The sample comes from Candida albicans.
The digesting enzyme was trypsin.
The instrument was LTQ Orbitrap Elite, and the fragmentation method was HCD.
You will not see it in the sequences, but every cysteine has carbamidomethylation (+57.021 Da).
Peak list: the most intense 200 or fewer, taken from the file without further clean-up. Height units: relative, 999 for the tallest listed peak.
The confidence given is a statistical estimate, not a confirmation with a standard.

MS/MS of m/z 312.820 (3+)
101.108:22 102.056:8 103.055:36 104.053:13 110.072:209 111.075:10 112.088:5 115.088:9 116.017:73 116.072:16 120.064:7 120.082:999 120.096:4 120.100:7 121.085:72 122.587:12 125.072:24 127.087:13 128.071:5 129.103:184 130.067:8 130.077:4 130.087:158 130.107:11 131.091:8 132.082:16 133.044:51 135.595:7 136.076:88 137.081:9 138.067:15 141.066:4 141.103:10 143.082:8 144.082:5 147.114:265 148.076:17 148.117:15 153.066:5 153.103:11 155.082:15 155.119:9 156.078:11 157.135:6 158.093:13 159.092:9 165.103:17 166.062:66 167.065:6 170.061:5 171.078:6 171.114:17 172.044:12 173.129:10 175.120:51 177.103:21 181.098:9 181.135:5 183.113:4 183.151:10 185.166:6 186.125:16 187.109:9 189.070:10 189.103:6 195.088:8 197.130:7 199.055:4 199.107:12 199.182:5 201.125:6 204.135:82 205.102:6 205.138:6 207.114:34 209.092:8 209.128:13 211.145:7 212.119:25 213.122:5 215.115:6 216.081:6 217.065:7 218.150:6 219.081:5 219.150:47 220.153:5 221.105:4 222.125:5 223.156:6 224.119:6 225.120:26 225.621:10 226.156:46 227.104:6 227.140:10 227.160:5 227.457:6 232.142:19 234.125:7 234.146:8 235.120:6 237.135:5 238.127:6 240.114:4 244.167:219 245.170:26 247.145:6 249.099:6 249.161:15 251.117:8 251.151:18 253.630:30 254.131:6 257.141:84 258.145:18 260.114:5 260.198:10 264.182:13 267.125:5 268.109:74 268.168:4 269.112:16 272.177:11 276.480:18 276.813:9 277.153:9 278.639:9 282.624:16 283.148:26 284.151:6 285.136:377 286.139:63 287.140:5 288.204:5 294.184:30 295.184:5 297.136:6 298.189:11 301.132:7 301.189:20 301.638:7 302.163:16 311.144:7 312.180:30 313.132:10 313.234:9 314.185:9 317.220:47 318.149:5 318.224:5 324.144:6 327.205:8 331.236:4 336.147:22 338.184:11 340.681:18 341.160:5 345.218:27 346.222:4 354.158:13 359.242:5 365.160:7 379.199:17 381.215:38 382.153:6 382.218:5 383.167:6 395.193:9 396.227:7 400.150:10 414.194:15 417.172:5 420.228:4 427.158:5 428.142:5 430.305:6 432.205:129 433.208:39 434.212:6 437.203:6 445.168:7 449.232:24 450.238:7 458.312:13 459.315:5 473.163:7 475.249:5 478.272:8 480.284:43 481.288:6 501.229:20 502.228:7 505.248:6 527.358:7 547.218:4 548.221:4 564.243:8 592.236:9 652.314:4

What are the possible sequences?
FHFCTPK, confident

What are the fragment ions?
120.082 [F immonium], 285.136 [b2], 147.114 [y1], 244.167 [y2], 110.072 [H immonium], 129.103 [y1-H2O], 130.087 [y1-NH3], 432.205 [b3], 257.141 [a2], 121.085 [F immonium M+1], 286.139 [b2 M+1], 133.044 [C(cam) immonium], 226.156 [y2-H2O], 433.208 [b3 M+1], 345.218 [y3], 245.170 [y2 M+1], 101.108 [K immonium], 258.145 [a2 M+1], 171.114 [internal-TP-CO], 414.194 [b3-H2O], 148.117 [y1 M+1], 122.587 [y2++], 199.107 [internal-TP], 227.140 [y2-NH3], 111.075 [H immonium M+1], 181.098 [internal-TP-H2O], 395.193 [y6++], 592.236 [b4], 564.243 [a4], 131.091 [y1-NH3 M+1], 327.205 [y3-H2O], 445.168 [internal-HFC], 505.248 [y4], 434.212 [b3 M+2], 227.160 [y2-H2O M+1], 287.140 [b2 M+2], 267.125 [b2-H2O], 318.149 [y5-NH3++], 346.222 [y3 M+1], 652.314 [y5]

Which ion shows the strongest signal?
At m/z 120.082: F immonium, corresponding to the immonium ion of phenylalanine.

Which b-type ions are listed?
b2, b3 and b4.

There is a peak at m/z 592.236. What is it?
m/z 592.236 is b4: the first 4 residues (FHFC), charge 1+.